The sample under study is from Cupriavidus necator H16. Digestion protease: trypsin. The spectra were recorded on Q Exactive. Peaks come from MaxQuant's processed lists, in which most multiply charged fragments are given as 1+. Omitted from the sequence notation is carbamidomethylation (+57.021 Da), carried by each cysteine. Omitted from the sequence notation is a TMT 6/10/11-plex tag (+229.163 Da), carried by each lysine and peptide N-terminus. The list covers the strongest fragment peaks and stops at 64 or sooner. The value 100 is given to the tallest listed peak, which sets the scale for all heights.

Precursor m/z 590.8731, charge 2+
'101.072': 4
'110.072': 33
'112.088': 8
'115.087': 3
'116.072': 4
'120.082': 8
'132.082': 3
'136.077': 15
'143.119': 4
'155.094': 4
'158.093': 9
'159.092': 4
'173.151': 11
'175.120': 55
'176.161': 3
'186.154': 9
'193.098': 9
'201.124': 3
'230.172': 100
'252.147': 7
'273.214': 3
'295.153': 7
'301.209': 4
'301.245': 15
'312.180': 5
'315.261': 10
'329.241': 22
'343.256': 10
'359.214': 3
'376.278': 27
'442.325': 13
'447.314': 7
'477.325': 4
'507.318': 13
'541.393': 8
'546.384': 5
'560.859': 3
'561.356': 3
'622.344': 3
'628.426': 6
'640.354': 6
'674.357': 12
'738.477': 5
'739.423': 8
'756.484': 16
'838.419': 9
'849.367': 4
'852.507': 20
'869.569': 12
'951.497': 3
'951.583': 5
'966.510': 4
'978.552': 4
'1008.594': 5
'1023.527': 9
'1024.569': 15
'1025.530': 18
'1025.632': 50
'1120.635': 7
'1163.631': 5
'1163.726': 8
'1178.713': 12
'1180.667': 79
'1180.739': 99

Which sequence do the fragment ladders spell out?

The precursor m/z of 590.8731 at charge 2+ translates to a neutral mass of 1179.732 Da.

y ladder, starting at 19.018 for water plus a proton, read from the C-terminus:
y1 175.120: +156.102 = R
y2 312.180: +137.060 = H
y? 640.354: +328.174 = an unassigned stretch
y? 739.423: +99.069 = V
y? 852.507: +113.084 = L/I
Gap between the last y ion and the whole peptide (MH+): 328.23 = V with the terminal +229.16

b ions, from the N-terminus, starting at a proton (1.007):
b1 329.241: +328.234 = V with the terminal +229.16
b2 442.325: +113.084 = L/I
b3 541.393: +99.068 = V
b4 628.426: +87.033 = S
b5 756.484: +128.058 = Q
b6 869.569: +113.085 = L/I
Final b -> MH+ less water: 293.16 = possibly H + R

The peptide comes out as VIVSQLHR, calculated mass 1179.729 Da. The mass differences alone cannot distinguish L from I.

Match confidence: 99%
Marked peaks: imm(Q) at 101.07, imm(H) at 110.07, imm(R-NH3) at 112.09, y1-NH3 at 158.09, y1 at 175.12, intact tag at 230.17, y2-NH3 at 295.15, a1 at 301.25, y2 at 312.18, b1 at 329.24, b2 at 442.33, b3 at 541.39, y5-H2O at 622.34, b4 at 628.43, y5 at 640.35, b5-H2O at 738.48, y6 at 739.42, b5 at 756.48, y7 at 852.51, b6 at 869.57, parent at 1180.74